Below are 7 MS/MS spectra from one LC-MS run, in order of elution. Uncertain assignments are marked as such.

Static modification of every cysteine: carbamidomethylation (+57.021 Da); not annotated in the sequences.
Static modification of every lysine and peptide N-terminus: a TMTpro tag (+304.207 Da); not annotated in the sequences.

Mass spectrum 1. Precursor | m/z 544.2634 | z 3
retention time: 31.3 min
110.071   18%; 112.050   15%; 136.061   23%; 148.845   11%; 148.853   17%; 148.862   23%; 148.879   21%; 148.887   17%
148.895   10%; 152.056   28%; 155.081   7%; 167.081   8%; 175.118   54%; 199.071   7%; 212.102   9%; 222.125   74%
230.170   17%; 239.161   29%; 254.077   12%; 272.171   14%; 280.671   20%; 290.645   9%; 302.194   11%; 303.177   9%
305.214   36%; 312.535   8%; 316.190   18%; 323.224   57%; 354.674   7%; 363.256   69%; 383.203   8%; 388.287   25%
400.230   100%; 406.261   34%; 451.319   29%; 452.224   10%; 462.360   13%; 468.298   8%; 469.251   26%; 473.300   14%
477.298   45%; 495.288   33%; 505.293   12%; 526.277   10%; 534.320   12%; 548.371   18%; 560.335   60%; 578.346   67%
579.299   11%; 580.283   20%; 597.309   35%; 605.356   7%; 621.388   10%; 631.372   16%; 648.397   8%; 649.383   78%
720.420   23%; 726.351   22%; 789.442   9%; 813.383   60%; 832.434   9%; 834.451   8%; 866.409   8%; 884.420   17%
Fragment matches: 400.230 = y4; 649.383 = b4; 578.346 = b3; 813.383 = y8-H3PO4; 560.335 = b3-H2O; 175.118 = y1; 477.298 = b2; 305.214 = intact tag; 597.309 = y6-H3PO4; 406.261 = b1; 469.251 = y5-H3PO4; 720.420 = b5; 726.351 = y7-H3PO4; 884.420 = y9-H3PO4; 631.372 = b4-H2O; 621.388 = a4; 303.177 = y3; 789.442 = b6-H2O; 383.203 = y4-NH3; 155.081 = int. PG
Potential peptides:
- TATAASEQS[+79.9663]PGAR, probability 99%
Formula: C57[13C]7H109N18[15N]2O27P | Precursor mass error: -0.0 ppm | Explained intensity: 47% | Observed mass: 1629.768 Da

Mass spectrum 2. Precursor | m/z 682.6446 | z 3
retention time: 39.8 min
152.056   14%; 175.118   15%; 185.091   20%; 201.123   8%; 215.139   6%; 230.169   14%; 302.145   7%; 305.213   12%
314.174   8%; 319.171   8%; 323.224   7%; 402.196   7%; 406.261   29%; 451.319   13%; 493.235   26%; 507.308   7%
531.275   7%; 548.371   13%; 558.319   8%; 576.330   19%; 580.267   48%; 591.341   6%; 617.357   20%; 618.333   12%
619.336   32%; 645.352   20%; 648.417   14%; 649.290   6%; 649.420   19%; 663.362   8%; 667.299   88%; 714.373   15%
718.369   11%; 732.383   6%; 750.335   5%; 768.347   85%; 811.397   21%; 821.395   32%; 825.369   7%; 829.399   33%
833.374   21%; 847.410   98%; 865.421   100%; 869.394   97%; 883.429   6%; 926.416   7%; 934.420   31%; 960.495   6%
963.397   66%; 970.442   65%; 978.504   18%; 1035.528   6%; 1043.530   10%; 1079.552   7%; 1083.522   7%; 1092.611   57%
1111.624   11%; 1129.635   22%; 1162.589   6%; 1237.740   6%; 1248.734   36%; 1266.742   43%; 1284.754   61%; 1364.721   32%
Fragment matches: 865.421 = b6-H3PO4; 869.394 = y9; 667.299 = y7; 768.347 = y8; 963.397 = b6; 970.442 = y10; 580.267 = y6; 406.261 = b1; 493.235 = y5; 576.330 = b3-H3PO4; 978.504 = b7-H3PO4; 175.118 = y1; 305.213 = intact tag; 663.362 = b4-H3PO4; 319.171 = y3; 507.308 = b2; 1079.552 = b8-H3PO4; 1083.522 = y11; 302.145 = y3-NH3; 649.290 = y7-H2O; 215.139 = int. LT; 750.335 = y8-H2O
Potential peptides:
- TTS[+79.9663]SSDLTTTSSSSGSR, probability 60%
- TTSS[+79.9663]SDLTTTSSSSGSR, probability 25%
- TTSSS[+79.9663]DLTTTSSSSGSR, probability 15%
The peaks do not settle the modification site.
Observed mass: 2044.912 Da

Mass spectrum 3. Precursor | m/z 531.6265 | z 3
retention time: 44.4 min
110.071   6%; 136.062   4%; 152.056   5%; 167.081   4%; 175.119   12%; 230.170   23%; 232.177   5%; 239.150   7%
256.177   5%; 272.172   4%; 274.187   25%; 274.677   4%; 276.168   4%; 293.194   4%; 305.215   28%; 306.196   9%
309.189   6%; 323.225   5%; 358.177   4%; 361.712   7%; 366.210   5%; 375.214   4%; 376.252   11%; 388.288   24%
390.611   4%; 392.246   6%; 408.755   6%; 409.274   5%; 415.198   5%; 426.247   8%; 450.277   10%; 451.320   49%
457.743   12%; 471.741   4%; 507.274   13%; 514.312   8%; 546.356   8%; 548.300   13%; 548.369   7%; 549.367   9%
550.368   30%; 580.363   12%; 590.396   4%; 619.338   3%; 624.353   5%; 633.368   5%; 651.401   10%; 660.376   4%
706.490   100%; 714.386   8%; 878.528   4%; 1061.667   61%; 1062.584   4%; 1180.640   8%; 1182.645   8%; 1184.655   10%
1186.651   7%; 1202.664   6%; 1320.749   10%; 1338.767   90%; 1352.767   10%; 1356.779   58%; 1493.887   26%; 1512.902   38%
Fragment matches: 451.320 = y1; 305.215 = intact tag; 580.363 = y2; 651.401 = y3; 309.189 = b3-H3PO4++; 392.246 = b1; 415.198 = b4++; 366.210 = b4-H3PO4++; 274.677 = b2++; 358.177 = b3++; 878.528 = y5; 471.741 = b5++
Potential peptides:
- SRS[+79.9663]NLAEK, probability 90%
Formula: C52[13C]14H116N15[15N]4O23P | Precursor mass error: -0.2 ppm | Explained intensity: 15% | Observed mass: 1591.858 Da

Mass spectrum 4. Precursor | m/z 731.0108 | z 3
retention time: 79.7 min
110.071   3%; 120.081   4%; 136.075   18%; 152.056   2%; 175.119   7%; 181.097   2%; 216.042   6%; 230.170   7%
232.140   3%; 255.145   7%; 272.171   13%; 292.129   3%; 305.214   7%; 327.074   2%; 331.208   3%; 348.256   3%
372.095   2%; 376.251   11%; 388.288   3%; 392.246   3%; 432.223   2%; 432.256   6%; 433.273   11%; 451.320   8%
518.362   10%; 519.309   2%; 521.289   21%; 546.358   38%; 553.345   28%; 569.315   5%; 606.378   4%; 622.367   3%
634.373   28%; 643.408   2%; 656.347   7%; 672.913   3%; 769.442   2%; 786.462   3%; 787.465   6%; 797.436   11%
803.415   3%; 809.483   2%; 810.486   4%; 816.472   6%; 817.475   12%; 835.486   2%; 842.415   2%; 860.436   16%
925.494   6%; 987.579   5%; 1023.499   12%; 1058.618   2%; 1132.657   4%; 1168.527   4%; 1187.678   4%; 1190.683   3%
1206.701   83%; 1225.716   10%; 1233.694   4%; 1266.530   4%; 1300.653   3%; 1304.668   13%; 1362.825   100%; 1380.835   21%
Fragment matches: 634.373 = b3; 521.289 = b2; 136.075 = immonium Y; 860.436 = y8; 1023.499 = y9; 797.436 = b4; 175.119 = y1; 656.347 = y6; 305.214 = intact tag; 216.042 = immonium Y(ph); 925.494 = b5; 432.256 = y4; 569.315 = y5; 1266.530 = y10; 606.378 = a3; 1168.527 = b6; 120.081 = immonium F; 803.415 = y7; 292.129 = int. GFS; 110.071 = immonium H; 232.140 = y2; 331.208 = y3; 392.246 = b1; 769.442 = a4
Potential peptides:
- SEIYQY[+79.9663]YGFSHTVGR, probability 99%
Formula: C91[13C]7H141N22[15N]2O31P | Precursor mass error: -0.1 ppm | Explained intensity: 29% | Observed mass: 2190.011 Da

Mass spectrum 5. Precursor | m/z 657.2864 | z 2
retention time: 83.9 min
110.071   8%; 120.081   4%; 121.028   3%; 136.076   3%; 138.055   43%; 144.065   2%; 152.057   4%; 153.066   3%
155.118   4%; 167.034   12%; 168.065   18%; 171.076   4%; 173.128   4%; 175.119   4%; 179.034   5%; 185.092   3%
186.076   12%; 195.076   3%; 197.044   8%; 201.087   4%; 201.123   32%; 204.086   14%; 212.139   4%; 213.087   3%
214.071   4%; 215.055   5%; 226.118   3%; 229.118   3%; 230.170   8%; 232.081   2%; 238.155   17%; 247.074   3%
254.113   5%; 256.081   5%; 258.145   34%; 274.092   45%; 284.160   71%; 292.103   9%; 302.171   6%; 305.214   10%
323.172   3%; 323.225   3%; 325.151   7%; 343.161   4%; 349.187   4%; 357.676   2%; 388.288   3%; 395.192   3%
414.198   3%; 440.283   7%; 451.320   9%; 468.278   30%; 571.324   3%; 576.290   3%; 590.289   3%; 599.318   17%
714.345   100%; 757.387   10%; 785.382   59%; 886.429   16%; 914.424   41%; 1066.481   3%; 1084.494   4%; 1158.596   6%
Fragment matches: 714.345 = b3; 785.382 = b4; 914.424 = b5; 201.123 = y2-H3PO4; 468.278 = b1; 599.318 = b2; 886.429 = a5; 305.214 = intact tag; 757.387 = a4; 440.283 = a1; 302.171 = y3-H3PO4; 1084.494 = b7-H3PO4; 136.076 = immonium Y; 571.324 = a2
Potential peptides:
- YMDAETS[+79.9663]L, probability 90%
- YMDAET[+79.9663]SL, probability 5%
The peaks do not settle the modification site.
Formula: C47[13C]7H86N9[15N]2O22PS | Precursor mass error: -0.0 ppm | Explained intensity: 44% | Observed mass: 1312.558 Da

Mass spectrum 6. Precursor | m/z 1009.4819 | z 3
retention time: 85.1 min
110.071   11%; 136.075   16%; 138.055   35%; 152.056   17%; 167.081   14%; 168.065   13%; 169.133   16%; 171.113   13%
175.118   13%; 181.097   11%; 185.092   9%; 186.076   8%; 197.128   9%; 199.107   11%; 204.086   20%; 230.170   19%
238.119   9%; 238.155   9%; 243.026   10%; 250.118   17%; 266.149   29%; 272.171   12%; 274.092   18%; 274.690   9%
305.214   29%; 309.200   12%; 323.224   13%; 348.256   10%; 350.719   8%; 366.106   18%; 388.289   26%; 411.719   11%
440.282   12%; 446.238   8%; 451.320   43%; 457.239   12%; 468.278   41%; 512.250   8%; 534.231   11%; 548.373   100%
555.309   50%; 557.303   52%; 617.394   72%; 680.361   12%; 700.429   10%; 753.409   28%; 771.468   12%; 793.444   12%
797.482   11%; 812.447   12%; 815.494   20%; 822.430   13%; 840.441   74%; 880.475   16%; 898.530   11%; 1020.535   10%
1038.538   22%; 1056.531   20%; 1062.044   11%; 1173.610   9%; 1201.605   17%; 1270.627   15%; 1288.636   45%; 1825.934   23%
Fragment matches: 548.373 = y2; 840.441 = b5; 617.394 = y3-H3PO4; 555.309 = b2; 1288.636 = b9; 451.320 = y1; 468.278 = b1; 305.214 = intact tag; 753.409 = b4; 1038.538 = b7; 815.494 = y5-H3PO4; 366.106 = int. PTS[+79.9663]; 1201.605 = b8; 136.075 = immonium Y; 169.133 = int. PV-CO; 1270.627 = b9-H2O; 167.081 = int. SP-H2O; 822.430 = b5-H2O; 171.113 = int. PT-CO; 440.282 = a1; 457.239 = y5++; 812.447 = a5; 309.200 = y3-H3PO4++; 199.107 = int. PT; 181.097 = int. PT-H2O; 1020.535 = b7-H2O; 197.128 = int. PV; 185.092 = int. SP; 274.690 = y2++; 1173.610 = a8
Potential peptides:
- YSPTSPTYSPTSPVYT[+79.9663]PTS[+79.9663]PK, probability 75%
- YSPTSPTYSPTS[+79.9663]PVYTPTS[+79.9663]PK, probability 15%
- YSPTSPTYSPTSPVY[+79.9663]TPTS[+79.9663]PK, probability 5%
The peaks do not settle the modification site.
Observed mass: 3025.424 Da

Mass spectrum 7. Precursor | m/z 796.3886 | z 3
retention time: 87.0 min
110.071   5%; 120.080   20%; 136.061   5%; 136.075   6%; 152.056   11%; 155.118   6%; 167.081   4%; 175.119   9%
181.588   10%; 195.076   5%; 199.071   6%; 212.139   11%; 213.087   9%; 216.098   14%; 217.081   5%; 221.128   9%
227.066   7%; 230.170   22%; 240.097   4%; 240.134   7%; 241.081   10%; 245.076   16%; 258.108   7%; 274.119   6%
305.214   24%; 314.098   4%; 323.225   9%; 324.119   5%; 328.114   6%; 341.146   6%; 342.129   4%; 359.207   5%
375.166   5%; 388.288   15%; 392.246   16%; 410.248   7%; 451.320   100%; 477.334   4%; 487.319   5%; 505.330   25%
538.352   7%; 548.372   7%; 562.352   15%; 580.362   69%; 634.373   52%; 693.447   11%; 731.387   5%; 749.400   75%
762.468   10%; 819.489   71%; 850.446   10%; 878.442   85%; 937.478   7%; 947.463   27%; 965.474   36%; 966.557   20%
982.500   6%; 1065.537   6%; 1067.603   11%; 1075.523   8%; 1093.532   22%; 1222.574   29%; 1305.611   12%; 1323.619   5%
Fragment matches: 451.320 = y1; 878.442 = b5; 749.400 = b4; 819.489 = y5-H3PO4; 580.362 = y2; 634.373 = b3; 965.474 = b6; 1222.574 = b8; 947.463 = b6-H2O; 505.330 = b2; 305.214 = intact tag; 1093.532 = b7; 966.557 = y6-H3PO4; 120.080 = immonium F; 245.076 = int. ED; 392.246 = b1; 562.352 = y2-H2O; 216.098 = int. SQ; 1305.611 = b9-H2O; 693.447 = y3; 1067.603 = y7-H3PO4; 762.468 = y4-H3PO4; 850.446 = a5; 1075.523 = b7-H2O; 410.248 = y5-H3PO4++; 937.478 = a6; 227.066 = int. ED-H2O; 258.108 = int. QE; 1065.537 = a7; 199.071 = int. ES-H2O; 217.081 = int. ES; 1323.619 = b9; 487.319 = b2-H2O; 731.387 = b4-H2O; 477.334 = a2; 240.097 = int. QE-H2O
Potential peptides:
- SLEDESQETFGS[+79.9663]LEK, probability 99%
Formula: C87[13C]14H162N19[15N]4O40P | Precursor mass error: +0.1 ppm | Explained intensity: 80% | Observed mass: 2386.144 Da

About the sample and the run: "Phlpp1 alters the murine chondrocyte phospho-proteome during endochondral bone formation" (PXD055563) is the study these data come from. Biological source: Mus musculus. Experimental condition: material: chondrocytes; extract: phosphopeptide enriched (Fe-NTA); fraction: 09. For digestion, trypsin was used. Spectrometer: Orbitrap Fusion Lumos.